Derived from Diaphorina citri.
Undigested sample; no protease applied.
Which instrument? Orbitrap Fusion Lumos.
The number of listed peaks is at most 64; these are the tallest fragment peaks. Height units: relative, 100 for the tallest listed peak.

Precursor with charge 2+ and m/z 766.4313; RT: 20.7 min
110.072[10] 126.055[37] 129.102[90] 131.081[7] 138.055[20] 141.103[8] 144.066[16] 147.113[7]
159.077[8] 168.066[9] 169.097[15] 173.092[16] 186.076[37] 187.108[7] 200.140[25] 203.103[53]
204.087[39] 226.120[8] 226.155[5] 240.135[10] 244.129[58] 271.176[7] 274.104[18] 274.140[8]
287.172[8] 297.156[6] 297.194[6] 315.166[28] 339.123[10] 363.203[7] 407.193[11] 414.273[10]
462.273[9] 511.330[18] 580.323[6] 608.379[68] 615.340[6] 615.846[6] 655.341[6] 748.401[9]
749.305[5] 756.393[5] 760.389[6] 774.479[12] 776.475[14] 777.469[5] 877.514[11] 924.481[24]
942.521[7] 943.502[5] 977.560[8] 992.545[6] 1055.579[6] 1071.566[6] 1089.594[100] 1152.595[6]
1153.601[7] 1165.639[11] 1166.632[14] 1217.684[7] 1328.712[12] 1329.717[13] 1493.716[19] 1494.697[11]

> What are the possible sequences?
TAAAKPDTPAPPPAVK (prob. 0.99)

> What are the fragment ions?
  1089.594 y11
  129.102 y1-H2O
  608.379 y6
  244.129 b3
  315.166 b4
  924.481 b10
  511.330 y5
  173.092 b2
  776.475 y8
  877.514 y9
  414.273 y4
  462.273 internal PPPAV
  226.120 b3-H2O
  287.172 a4
  271.176 internal AAK
  363.203 internal PAPP
  1217.684 y12
  147.113 y1
  297.156 b4-H2O
  297.194 internal AKP
  992.545 y10
  655.341 b7
  756.393 b8